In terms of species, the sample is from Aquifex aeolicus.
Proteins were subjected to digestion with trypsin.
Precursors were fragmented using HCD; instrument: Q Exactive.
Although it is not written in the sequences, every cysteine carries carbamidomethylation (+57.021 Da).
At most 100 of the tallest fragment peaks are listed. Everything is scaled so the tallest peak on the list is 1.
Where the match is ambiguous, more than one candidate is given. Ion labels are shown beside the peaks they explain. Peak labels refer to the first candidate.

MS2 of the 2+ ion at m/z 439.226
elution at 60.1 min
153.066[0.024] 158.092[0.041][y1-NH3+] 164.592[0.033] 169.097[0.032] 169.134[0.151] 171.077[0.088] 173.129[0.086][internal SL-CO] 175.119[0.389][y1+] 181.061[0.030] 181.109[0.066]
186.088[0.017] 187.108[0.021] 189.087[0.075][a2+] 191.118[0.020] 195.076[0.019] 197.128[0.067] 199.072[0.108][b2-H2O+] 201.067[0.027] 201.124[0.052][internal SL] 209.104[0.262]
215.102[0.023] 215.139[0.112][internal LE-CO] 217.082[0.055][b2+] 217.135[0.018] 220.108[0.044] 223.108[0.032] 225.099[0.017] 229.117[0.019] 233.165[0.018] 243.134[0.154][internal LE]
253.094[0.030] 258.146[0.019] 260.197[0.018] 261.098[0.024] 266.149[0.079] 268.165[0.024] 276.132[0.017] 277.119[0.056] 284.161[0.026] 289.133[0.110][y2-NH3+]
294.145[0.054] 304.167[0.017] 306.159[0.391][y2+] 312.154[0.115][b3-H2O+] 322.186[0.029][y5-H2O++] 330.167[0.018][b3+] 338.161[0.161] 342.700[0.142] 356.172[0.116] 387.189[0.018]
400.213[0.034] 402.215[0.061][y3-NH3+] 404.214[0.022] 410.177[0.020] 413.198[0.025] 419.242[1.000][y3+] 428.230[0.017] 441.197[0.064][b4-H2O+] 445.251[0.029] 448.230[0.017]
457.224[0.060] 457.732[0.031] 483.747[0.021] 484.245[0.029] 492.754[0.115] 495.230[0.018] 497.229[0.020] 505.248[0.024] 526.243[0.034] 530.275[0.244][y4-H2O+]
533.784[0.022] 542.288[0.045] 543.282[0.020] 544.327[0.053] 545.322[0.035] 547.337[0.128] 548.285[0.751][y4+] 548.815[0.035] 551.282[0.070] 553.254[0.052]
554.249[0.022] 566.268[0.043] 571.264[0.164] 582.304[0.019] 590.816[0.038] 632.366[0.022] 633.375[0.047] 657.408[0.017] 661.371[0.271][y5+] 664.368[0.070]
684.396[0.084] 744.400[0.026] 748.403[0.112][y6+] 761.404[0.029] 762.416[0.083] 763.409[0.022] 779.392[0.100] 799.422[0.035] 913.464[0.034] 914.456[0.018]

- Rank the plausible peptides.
  ESLEIMR
Estimated probability: 0.99

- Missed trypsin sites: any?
  There are none.

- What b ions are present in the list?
  b2 and b3.